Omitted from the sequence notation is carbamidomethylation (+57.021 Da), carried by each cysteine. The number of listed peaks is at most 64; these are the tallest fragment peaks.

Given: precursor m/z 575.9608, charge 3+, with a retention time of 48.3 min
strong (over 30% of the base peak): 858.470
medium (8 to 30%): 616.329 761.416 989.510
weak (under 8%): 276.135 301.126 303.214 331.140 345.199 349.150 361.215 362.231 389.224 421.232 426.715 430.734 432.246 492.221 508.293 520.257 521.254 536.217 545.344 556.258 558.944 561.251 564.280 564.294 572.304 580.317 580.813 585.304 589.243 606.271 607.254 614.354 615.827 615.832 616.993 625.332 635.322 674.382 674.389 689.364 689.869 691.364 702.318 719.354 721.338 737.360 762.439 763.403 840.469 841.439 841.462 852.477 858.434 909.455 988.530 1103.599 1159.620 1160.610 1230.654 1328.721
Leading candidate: NSFFAGLMPSEIEKR - near certain, 99%
Calculated mass: 1724.8556 Da
Share of listed intensity explained: 70%
Observed mass: 1724.861 Da
Order not shown by the fragments: N1-F3, G6-L7, I12-E13, K14-R15
Assignments: 858.470 = y7 | 989.510 = y8 | 761.416 = y6 | 349.150 = b3 | 1230.654 = y11 | 545.344 = y4 | 689.869 = y12++ iso1 | 556.258 = internal PSEIE | 331.140 = b3-H2O | 841.439 = y7-NH3 | 580.813 = y10++ iso1 | 303.214 = y2 | 674.382 = y5 | 580.317 = y10++ | 606.271 = b6-H2O | 689.364 = y12++ | 615.827 = y11++ | 607.254 = b6-NH3 | 1159.620 = y10 | 276.135 = internal FAG | 421.232 = y7-NH3++ | 840.469 = y7-H2O | 737.360 = b7 | 719.354 = b7-H2O

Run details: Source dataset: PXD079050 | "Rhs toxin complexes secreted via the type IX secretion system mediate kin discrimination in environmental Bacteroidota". The biological material was derived from Chryseobacterium nematophagum. Recorded for this sample: material: culture supernatant (secreted proteins); time: overnight culture; extract: TCA precipitation. Protease for the digest: trypsin. Source instrument: timsTOF HT.